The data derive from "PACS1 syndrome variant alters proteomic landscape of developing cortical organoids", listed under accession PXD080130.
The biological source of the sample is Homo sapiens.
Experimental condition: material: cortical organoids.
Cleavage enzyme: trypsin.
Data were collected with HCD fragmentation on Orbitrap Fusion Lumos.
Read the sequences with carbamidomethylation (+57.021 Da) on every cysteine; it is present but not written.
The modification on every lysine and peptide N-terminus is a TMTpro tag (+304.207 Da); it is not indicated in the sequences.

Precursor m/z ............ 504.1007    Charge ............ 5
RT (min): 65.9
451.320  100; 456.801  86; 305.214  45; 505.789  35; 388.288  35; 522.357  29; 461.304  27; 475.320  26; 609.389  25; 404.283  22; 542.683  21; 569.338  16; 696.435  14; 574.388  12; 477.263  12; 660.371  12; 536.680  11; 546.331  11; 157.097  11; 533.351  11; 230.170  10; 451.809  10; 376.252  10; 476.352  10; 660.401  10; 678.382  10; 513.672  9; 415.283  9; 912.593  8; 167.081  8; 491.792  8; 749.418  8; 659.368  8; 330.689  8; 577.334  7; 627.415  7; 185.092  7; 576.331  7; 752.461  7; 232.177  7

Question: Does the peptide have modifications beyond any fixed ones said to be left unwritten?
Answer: Yes - phosphorylation on T6.

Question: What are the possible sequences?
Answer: VAVVRT[Phospho]PPKSPSSAK
Probability correct: 0.98
Alternative assignments: none

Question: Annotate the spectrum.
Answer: {"157.097": "internal-SP-CO", "167.081": "internal-SP-H2O", "185.092": "internal-SP", "305.214": "intact tag", "404.283": "b1", "415.283": "b5++", "451.320": "y1", "456.801": "b6-H3PO4++", "475.320": "b2", "505.789": "b6++", "522.357": "y2", "546.331": "b9+++", "574.388": "b3", "609.389": "y3", "627.415": "internal-PPK", "912.593": "b6-H3PO4"}

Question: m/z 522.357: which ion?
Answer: mz=522.357; ion=y2; description=the last 2 residues (AK), charge 1+

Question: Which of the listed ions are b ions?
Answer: b1, b2, b3, b5, b6 and b9.

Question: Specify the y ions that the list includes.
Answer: y1, y2 and y3.